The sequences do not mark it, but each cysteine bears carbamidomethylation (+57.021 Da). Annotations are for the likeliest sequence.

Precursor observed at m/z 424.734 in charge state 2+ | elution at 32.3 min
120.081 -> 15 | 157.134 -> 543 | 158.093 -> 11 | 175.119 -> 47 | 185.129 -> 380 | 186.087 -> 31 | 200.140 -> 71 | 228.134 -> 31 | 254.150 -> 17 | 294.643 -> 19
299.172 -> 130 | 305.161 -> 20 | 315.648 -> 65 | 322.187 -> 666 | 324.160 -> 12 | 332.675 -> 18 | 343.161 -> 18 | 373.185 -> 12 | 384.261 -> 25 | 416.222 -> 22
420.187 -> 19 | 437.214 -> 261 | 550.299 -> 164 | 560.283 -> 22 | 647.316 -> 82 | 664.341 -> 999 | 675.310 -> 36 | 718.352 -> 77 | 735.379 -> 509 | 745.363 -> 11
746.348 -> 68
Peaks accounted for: 175.119 [y1+], 322.187 [y2+], 437.214 [y3+], 550.299 [y4+], 664.341 [y5+], 332.675 [y5++], 735.379 [y6+], 185.129 [b2+], 299.172 [b3+], 158.093 [y1-NH3+], 305.161 [y2-NH3+], 420.187 [y3-NH3+], 647.316 [y5-NH3+], 324.160 [y5-NH3++], 718.352 [y6-NH3+], 157.134 [a2+], 416.222 [p-NH3++], 186.087 [int(AN)], 200.140 [int(NI-CO)], 228.134 [int(NI)], 343.161 [int(NID)], 120.081 [immonium F]
Plausible peptides:
1. LANIDFR: very high, 99%
Modified residues: none
Molecular formula: C38H61N11O11
Calculated mass: 847.4552 Da
Bond coverage: 6 of 6
Observed mass: 847.453 Da

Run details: Recorded for this sample: run type: standard. Ion dissociation was performed by HCD. Sample: chemically synthesised peptides.